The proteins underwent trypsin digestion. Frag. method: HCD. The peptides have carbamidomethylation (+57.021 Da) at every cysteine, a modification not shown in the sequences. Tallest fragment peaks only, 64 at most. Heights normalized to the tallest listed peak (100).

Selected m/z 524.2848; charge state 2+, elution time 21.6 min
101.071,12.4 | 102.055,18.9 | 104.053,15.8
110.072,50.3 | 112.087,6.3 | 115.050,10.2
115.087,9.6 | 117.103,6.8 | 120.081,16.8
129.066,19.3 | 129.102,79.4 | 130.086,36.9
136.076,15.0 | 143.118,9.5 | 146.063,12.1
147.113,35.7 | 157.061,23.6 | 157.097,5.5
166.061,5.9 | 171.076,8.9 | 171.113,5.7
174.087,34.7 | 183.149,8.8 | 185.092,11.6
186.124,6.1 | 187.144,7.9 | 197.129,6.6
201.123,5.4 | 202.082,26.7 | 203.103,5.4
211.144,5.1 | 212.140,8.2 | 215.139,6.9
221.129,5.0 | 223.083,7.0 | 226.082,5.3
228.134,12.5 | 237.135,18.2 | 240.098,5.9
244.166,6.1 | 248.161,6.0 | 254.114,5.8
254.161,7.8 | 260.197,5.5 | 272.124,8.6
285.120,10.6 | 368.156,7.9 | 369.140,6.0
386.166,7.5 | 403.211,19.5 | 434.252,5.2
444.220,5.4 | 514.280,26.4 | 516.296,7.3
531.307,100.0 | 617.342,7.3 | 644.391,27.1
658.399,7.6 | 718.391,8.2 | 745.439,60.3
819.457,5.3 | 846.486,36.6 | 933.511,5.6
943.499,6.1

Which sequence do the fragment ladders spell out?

The precursor ion at m/z 524.2848 carries charge 2+, so its neutral mass is 1046.555 Da.

The y series goes from the C-terminus, and its starting value is water plus a proton (19.018):
y1 147.113: +128.095 = K
y3 434.252: +287.139 = a gap (could be M + R, or T + W, in either order)
y4 531.307: +97.055 = P
y5 644.391: +113.084 = L/I
y6 745.439: +101.048 = T
y7 846.486: +101.047 = T
y8 933.511: +87.025 = S
Step from the last y ion to MH+: 114.05 = N

These singly charged ions give only part of the sequence: NSTTLP(287.139 Da)K. L stands for leucine or isoleucine, which have the same mass.

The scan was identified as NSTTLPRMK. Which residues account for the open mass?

287.139 = RM (calculated 287.142)
The peptide's calculated mass is 1046.554 Da.

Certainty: high, 99%
Peak identities: 104.053 = immonium M; 112.087 = immonium R-NH3; 129.102 = y1-H2O; 130.086 = y1-NH3; 147.113 = y1; 174.087 = a2; 183.149 = internal LP-CO; 185.092 = internal TT-H2O; 187.144 = internal TL-CO; 197.129 = internal TL-H2O; 202.082 = b2; 203.103 = internal TT; 211.144 = internal LP; 215.139 = internal TL; 254.161 = internal PR; 285.120 = b3-H2O; 386.166 = b4-H2O; 434.252 = y3; 514.280 = y4-NH3; 531.307 = y4; 644.391 = y5; 745.439 = y6; 846.486 = y7; 933.511 = y8